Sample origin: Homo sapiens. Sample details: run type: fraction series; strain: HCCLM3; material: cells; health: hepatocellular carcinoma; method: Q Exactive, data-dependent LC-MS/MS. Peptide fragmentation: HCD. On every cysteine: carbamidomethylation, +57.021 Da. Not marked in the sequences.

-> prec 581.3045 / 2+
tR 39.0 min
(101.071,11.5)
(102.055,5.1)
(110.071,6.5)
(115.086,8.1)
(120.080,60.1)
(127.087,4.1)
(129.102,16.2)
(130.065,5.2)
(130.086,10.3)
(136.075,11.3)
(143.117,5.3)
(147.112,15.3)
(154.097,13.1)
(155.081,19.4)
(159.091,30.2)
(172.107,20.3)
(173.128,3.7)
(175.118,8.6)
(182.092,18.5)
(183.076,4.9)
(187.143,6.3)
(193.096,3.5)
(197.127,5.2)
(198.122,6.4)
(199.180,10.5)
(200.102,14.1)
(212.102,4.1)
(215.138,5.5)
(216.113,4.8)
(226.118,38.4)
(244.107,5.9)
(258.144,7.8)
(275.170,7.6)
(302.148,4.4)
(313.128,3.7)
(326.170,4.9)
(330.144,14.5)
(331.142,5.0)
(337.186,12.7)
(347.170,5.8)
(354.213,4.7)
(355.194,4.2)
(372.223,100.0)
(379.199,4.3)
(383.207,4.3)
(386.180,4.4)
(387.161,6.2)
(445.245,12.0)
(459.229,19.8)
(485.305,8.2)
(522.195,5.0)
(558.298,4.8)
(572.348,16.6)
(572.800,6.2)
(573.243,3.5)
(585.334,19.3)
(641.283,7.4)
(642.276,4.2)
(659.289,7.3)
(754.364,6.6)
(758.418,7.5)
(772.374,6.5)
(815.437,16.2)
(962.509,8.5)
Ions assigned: {"147.112": "y1 +K", "275.170": "y2 +Q", "372.223": "y3 +P", "485.305": "y4 +L", "758.418": "y6 +WS", "815.437": "y7 +G", "962.509": "y8 +F", "200.102": "b2 +QA", "347.170": "b3 +F", "129.102": "y1-H2O", "130.086": "y1-NH3", "258.144": "y2-NH3", "354.213": "y3-H2O", "355.194": "y3-NH3", "182.092": "b2-H2O", "183.076": "b2-NH3", "330.144": "b3-NH3", "386.180": "b4-H2O", "387.161": "b4-NH3", "573.243": "b5-NH3", "659.289": "b6-H2O", "772.374": "b7-H2O", "101.071": "a1", "172.107": "a2", "198.122": "int(PQ-CO)", "216.113": "int(GW-CO)", "226.118": "int(PQ)", "244.107": "int(GW)", "120.080": "immonium F", "159.091": "immonium W"}
Rank 1: QAFGWSLPQK (confident, 99%)
Chemical formula: C55H80N14O14
Calculated mass: 1160.5978 Da
Precursor mass error: -2.9 ppm
Matched intensity: 64%
Cleavages seen: 7 of 9
From protein: C-Jun-amino-terminal kinase-interacting protein 4 (SPAG9, O60271)
Precursor neutral mass: 1160.594 Da